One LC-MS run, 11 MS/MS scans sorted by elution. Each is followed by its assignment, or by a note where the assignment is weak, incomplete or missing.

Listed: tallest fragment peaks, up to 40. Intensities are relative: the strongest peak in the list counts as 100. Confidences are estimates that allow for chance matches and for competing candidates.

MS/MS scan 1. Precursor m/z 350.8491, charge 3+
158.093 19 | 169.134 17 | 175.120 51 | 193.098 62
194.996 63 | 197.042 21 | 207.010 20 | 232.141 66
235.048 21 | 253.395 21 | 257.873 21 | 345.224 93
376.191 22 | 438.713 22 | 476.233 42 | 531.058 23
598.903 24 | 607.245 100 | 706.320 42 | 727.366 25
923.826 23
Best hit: VYRD[Carbamidomethyl]DIGR
How sure: very low, 30%
Alternative assignments: VYRDD[Carbamidomethyl]IGR - very low, 30%; [Carbamidomethyl]-VYRDDIGR - very low, 10%
Interpreted peaks for the leading candidate:
158.093 19 = y1-NH3 | 169.134 17 = ? | 175.120 51 = y1 | 193.098 62 = ?
194.996 63 = ? | 197.042 21 = ? | 207.010 20 = ? | 232.141 66 = y2
235.048 21 = ? | 253.395 21 = ? | 257.873 21 = ? | 345.224 93 = y3
376.191 22 = ? | 438.713 22 = b7 2+ | 476.233 42 = y7 2+ | 531.058 23 = ?
598.903 24 = ? | 607.245 100 = internal YRD[Carbamidomethyl]D | 706.320 42 = b5 | 727.366 25 = ?
923.826 23 = ?

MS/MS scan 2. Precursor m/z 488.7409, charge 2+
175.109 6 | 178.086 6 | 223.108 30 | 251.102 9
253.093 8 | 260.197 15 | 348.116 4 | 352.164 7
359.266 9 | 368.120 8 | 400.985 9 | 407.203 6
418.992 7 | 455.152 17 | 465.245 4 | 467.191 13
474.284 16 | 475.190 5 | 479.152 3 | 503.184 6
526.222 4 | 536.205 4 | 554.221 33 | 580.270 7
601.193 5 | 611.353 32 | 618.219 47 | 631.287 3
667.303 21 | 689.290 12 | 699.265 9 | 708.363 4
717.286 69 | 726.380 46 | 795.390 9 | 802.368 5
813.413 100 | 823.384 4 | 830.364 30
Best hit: YSDHDVIK
How sure: high, 99%
Explained intensity: 81% | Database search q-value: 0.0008
Interpreted peaks:
175.109 6 = ? | 178.086 6 = ? | 223.108 30 = a2 | 251.102 9 = b2
253.093 8 = internal DH | 260.197 15 = y2 | 348.116 4 = b3-H2O | 352.164 7 = internal HDV
359.266 9 = y3 | 368.120 8 = internal DHD | 400.985 9 = ? | 407.203 6 = y7 2+
418.992 7 = ? | 455.152 17 = internal SDHD | 465.245 4 = internal HDVI | 467.191 13 = internal DHDV
474.284 16 = y4 | 475.190 5 = ? | 479.152 3 = ? | 503.184 6 = b4
526.222 4 = ? | 536.205 4 = ? | 554.221 33 = ? | 580.270 7 = ?
601.193 5 = ? | 611.353 32 = y5 | 618.219 47 = b5 | 631.287 3 = ?
667.303 21 = ? | 689.290 12 = a6 | 699.265 9 = b6-H2O | 708.363 4 = y6-H2O
717.286 69 = b6 | 726.380 46 = y6 | 795.390 9 = y7-H2O | 802.368 5 = ?
813.413 100 = y7 | 823.384 4 = ? | 830.364 30 = b7

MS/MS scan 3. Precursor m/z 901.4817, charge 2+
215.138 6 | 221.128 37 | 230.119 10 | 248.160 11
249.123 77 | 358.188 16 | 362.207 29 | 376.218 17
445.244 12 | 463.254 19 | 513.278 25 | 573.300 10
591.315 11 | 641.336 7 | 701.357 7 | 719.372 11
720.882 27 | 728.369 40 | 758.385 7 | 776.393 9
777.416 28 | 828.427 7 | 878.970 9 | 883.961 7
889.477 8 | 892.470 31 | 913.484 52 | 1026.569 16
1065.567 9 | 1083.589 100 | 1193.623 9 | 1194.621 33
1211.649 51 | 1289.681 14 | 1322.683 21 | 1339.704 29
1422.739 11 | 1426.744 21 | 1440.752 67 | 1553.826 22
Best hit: TFITQQGIK[Carbamidomethyl]SQHQTK
How sure: fairly high, 90%
Explained intensity: 94% | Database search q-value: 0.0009
Interpreted peaks:
215.138 6 = internal IT | 221.128 37 = a2 | 230.119 10 = ? | 248.160 11 = y2
249.123 77 = b2 | 358.188 16 = ? | 362.207 29 = b3 | 376.218 17 = y3
445.244 12 = b4-H2O | 463.254 19 = b4 | 513.278 25 = y4 | 573.300 10 = b5-H2O
591.315 11 = b5 | 641.336 7 = y5 | 701.357 7 = b6-H2O | 719.372 11 = b6
720.882 27 = y12 2+ | 728.369 40 = y6 | 758.385 7 = b7-H2O | 776.393 9 = b7
777.416 28 = y13 2+ | 828.427 7 = b14 2+ | 878.970 9 = ? | 883.961 7 = ?
889.477 8 = b8 | 892.470 31 = precursor-H2O 2+ | 913.484 52 = y7 | 1026.569 16 = y8
1065.567 9 = ? | 1083.589 100 = y9 | 1193.623 9 = ? | 1194.621 33 = y10-NH3
1211.649 51 = y10 | 1289.681 14 = b11 | 1322.683 21 = y11-NH3 | 1339.704 29 = y11
1422.739 11 = y12-H2O | 1426.744 21 = b12 | 1440.752 67 = y12 | 1553.826 22 = y13

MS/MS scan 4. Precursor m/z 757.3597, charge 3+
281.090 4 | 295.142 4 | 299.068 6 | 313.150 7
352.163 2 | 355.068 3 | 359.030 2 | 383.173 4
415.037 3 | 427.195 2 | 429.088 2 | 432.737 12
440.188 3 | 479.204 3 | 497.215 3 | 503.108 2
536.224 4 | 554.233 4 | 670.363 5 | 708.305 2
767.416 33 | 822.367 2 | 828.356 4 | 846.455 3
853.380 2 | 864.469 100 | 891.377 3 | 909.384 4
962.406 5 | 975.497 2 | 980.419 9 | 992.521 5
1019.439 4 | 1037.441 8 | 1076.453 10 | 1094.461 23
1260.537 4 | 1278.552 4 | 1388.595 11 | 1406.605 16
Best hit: GGGPGGGGPGGGGASGGPSQPPGGGGPGIR
How sure: fairly high, 85%
Explained intensity: 82% | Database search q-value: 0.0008
Interpreted peaks:
281.090 4 = ? | 295.142 4 = internal PSQ-H2O | 299.068 6 = ? | 313.150 7 = internal PSQ
352.163 2 = ? | 355.068 3 = ? | 359.030 2 = ? | 383.173 4 = ?
415.037 3 = ? | 427.195 2 = ? | 429.088 2 = ? | 432.737 12 = y10 2+
440.188 3 = b7 | 479.204 3 = b8-H2O | 497.215 3 = b8 | 503.108 2 = ?
536.224 4 = ? | 554.233 4 = ? | 670.363 5 = y8 | 708.305 2 = b11
767.416 33 = y9 | 822.367 2 = ? | 828.356 4 = ? | 846.455 3 = ?
853.380 2 = ? | 864.469 100 = y10 | 891.377 3 = ? | 909.384 4 = ?
962.406 5 = b15-H2O | 975.497 2 = y11-NH3 | 980.419 9 = b15 | 992.521 5 = y11
1019.439 4 = b16-H2O | 1037.441 8 = b16 | 1076.453 10 = b17-H2O | 1094.461 23 = b17
1260.537 4 = b19-H2O | 1278.552 4 = b19 | 1388.595 11 = b20-H2O | 1406.605 16 = b20

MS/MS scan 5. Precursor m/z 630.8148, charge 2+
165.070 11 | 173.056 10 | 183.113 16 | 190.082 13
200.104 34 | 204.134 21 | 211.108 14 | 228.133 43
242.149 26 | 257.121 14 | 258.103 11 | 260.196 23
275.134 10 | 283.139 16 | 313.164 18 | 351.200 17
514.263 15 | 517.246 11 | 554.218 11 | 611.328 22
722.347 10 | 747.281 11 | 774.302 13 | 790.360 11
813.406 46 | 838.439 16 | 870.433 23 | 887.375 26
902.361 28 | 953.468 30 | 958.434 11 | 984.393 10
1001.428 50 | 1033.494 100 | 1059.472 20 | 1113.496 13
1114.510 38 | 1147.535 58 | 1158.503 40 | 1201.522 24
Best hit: LNYSDH[Carbamidomethyl]DVIK
How sure: low, 50%
Alternative assignments: LNYSD[Carbamidomethyl]HDVIK - very low, 10%; LNYSDHD[Carbamidomethyl]VIK - very low, 10%
Interpreted peaks for the leading candidate:
165.070 11 = ? | 173.056 10 = ? | 183.113 16 = ? | 190.082 13 = ?
200.104 34 = ? | 204.134 21 = ? | 211.108 14 = b2-NH3 | 228.133 43 = b2
242.149 26 = ? | 257.121 14 = ? | 258.103 11 = ? | 260.196 23 = y2
275.134 10 = ? | 283.139 16 = ? | 313.164 18 = ? | 351.200 17 = ?
514.263 15 = ? | 517.246 11 = y8 2+ | 554.218 11 = ? | 611.328 22 = ?
722.347 10 = ? | 747.281 11 = ? | 774.302 13 = ? | 790.360 11 = ?
813.406 46 = ? | 838.439 16 = ? | 870.433 23 = y7 | 887.375 26 = ?
902.361 28 = b7 | 953.468 30 = ? | 958.434 11 = ? | 984.393 10 = b8-NH3
1001.428 50 = b8 | 1033.494 100 = y8 | 1059.472 20 = ? | 1113.496 13 = ?
1114.510 38 = b9 | 1147.535 58 = y9 | 1158.503 40 = ? | 1201.522 24 = ?

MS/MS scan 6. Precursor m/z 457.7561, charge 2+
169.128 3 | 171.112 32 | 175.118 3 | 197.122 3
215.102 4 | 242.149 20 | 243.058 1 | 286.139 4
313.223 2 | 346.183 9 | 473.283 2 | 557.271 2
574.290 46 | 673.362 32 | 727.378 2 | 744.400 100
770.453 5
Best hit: VAAVPASGSR
How sure: fairly high, 85%
Explained intensity: 87% | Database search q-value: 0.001
Interpreted peaks:
169.128 3 = ? | 171.112 32 = b2 | 175.118 3 = y1 | 197.122 3 = ?
215.102 4 = ? | 242.149 20 = b3 | 243.058 1 = ? | 286.139 4 = ?
313.223 2 = ? | 346.183 9 = ? | 473.283 2 = ? | 557.271 2 = y6-NH3
574.290 46 = y6 | 673.362 32 = y7 | 727.378 2 = y8-NH3 | 744.400 100 = y8
770.453 5 = ?

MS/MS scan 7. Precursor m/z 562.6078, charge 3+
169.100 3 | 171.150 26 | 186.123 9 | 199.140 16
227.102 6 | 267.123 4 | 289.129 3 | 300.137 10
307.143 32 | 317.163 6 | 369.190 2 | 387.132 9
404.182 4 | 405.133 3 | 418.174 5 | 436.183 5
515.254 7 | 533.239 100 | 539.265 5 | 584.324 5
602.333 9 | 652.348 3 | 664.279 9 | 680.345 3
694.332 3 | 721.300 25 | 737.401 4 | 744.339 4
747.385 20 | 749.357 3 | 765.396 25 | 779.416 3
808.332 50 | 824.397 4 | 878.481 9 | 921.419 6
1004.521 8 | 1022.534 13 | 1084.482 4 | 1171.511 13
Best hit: VVMK[Carbamidomethyl]SYLSGMPEC[Carbamidomethyl]K
How sure: low, 60%
Alternative assignments: VVM[Carbamidomethyl]KSYLSGMPEC[Carbamidomethyl]K - very low, 10%
Interpreted peaks for the leading candidate:
169.100 3 = ? | 171.150 26 = a2 | 186.123 9 = ? | 199.140 16 = ?
227.102 6 = internal PE | 267.123 4 = y4 2+ | 289.129 3 = ? | 300.137 10 = ?
307.143 32 = y2 | 317.163 6 = internal MK[Carbamidomethyl] | 369.190 2 = ? | 387.132 9 = internal PEC[Carbamidomethyl]
404.182 4 = ? | 405.133 3 = ? | 418.174 5 = y3-H2O | 436.183 5 = y3
515.254 7 = ? | 533.239 100 = y4 | 539.265 5 = ? | 584.324 5 = b5-H2O
602.333 9 = b5 | 652.348 3 = ? | 664.279 9 = y5 | 680.345 3 = ?
694.332 3 = ? | 721.300 25 = y6 | 737.401 4 = a6 | 744.339 4 = y12 2+
747.385 20 = b6-H2O | 749.357 3 = ? | 765.396 25 = b6 | 779.416 3 = ?
808.332 50 = y7 | 824.397 4 = ? | 878.481 9 = b7 | 921.419 6 = y8
1004.521 8 = b9-H2O | 1022.534 13 = b9 | 1084.482 4 = y9 | 1171.511 13 = y10

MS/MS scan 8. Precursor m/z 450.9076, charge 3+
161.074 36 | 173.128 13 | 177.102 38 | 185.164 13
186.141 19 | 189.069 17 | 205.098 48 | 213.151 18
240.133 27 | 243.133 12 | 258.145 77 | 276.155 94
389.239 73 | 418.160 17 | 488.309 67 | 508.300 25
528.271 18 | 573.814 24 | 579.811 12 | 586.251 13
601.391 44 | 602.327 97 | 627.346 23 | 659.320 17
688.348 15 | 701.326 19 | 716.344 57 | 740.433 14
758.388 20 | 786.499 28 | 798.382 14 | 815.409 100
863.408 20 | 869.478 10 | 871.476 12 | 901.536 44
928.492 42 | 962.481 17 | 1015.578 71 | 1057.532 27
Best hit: FGMNDK[Carbamidomethyl]IVIEK
How sure: medium, 70%
Interpreted peaks:
161.074 36 = internal GM-CO | 173.128 13 = ? | 177.102 38 = a2 | 185.164 13 = ?
186.141 19 = ? | 189.069 17 = internal GM | 205.098 48 = b2 | 213.151 18 = ?
240.133 27 = ? | 243.133 12 = internal IE | 258.145 77 = y2-H2O | 276.155 94 = y2
389.239 73 = y3 | 418.160 17 = ? | 488.309 67 = y4 | 508.300 25 = y8 2+
528.271 18 = ? | 573.814 24 = y9 2+ | 579.811 12 = ? | 586.251 13 = ?
601.391 44 = y5 | 602.327 97 = y10 2+ | 627.346 23 = ? | 659.320 17 = ?
688.348 15 = ? | 701.326 19 = ? | 716.344 57 = ? | 740.433 14 = ?
758.388 20 = ? | 786.499 28 = y6 | 798.382 14 = ? | 815.409 100 = ?
863.408 20 = b7 | 869.478 10 = ? | 871.476 12 = ? | 901.536 44 = y7
928.492 42 = ? | 962.481 17 = b8 | 1015.578 71 = y8 | 1057.532 27 = ?

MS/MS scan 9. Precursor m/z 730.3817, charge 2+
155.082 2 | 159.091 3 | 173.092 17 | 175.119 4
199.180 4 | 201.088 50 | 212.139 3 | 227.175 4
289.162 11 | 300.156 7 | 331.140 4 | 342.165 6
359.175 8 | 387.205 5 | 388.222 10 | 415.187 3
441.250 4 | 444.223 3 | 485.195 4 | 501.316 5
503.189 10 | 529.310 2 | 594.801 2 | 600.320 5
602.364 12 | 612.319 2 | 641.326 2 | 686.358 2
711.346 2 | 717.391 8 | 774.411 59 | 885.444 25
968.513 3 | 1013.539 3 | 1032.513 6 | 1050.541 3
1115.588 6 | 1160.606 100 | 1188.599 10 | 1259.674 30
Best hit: AEVKFE[Dehydrated]GDTLVNR
How sure: fairly high, 90%
Explained intensity: 77% | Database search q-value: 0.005
Interpreted peaks:
155.082 2 = ? | 159.091 3 = ? | 173.092 17 = a2 | 175.119 4 = y1
199.180 4 = ? | 201.088 50 = b2 | 212.139 3 = ? | 227.175 4 = ?
289.162 11 = y2 | 300.156 7 = b3 | 331.140 4 = ? | 342.165 6 = ?
359.175 8 = ? | 387.205 5 = internal KFE[Dehydrated] | 388.222 10 = ? | 415.187 3 = ?
441.250 4 = ? | 444.223 3 = internal KFE[Dehydrated]G | 485.195 4 = ? | 501.316 5 = y4
503.189 10 = ? | 529.310 2 = ? | 594.801 2 = ? | 600.320 5 = ?
602.364 12 = y5 | 612.319 2 = ? | 641.326 2 = ? | 686.358 2 = b6
711.346 2 = ? | 717.391 8 = y6 | 774.411 59 = y7 | 885.444 25 = y8
968.513 3 = ? | 1013.539 3 = ? | 1032.513 6 = y9 | 1050.541 3 = ?
1115.588 6 = ? | 1160.606 100 = y10 | 1188.599 10 = ? | 1259.674 30 = y11

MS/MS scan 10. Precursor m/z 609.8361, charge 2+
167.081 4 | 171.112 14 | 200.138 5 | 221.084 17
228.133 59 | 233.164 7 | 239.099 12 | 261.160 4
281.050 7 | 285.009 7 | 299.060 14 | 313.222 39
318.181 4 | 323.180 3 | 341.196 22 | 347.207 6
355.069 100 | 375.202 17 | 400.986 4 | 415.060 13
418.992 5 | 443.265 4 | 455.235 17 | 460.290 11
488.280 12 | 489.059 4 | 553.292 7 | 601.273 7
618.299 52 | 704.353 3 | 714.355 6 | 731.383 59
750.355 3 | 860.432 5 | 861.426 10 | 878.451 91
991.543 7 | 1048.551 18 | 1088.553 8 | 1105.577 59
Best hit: IGGLFIYNH[Carbamidomethyl]K
How sure: medium, 70%
Alternative assignments: IGGLFIYNHK[Carbamidomethyl] - very low, 5%
Interpreted peaks for the leading candidate:
167.081 4 = ? | 171.112 14 = b2 | 200.138 5 = a3 | 221.084 17 = ?
228.133 59 = b3 | 233.164 7 = internal LF-CO | 239.099 12 = ? | 261.160 4 = internal LF
281.050 7 = ? | 285.009 7 = ? | 299.060 14 = ? | 313.222 39 = ?
318.181 4 = internal GLF | 323.180 3 = y2-H2O | 341.196 22 = y2 | 347.207 6 = ?
355.069 100 = ? | 375.202 17 = internal GGLF | 400.986 4 = ? | 415.060 13 = ?
418.992 5 = ? | 443.265 4 = ? | 455.235 17 = y3 | 460.290 11 = a5
488.280 12 = b5 | 489.059 4 = ? | 553.292 7 = y9 2+ | 601.273 7 = y4-NH3
618.299 52 = y4 | 704.353 3 = ? | 714.355 6 = y5-NH3 | 731.383 59 = y5
750.355 3 = ? | 860.432 5 = ? | 861.426 10 = y6-NH3 | 878.451 91 = y6
991.543 7 = y7 | 1048.551 18 = y8 | 1088.553 8 = y9-NH3 | 1105.577 59 = y9

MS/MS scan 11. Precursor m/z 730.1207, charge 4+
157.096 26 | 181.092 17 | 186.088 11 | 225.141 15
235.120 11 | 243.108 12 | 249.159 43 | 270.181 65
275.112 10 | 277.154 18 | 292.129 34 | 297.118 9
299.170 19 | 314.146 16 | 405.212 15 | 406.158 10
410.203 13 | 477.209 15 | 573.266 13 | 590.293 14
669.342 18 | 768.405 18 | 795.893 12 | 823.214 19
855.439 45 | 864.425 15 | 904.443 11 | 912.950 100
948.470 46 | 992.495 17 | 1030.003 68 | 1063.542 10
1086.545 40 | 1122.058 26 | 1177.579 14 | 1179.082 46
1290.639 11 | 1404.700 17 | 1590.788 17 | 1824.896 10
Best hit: unidentified

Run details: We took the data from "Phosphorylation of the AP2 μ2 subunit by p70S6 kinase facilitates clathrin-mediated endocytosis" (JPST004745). Source organism: Rattus rattus. Enzyme: trypsin. The mass spectrometer was LTQ Orbitrap Elite.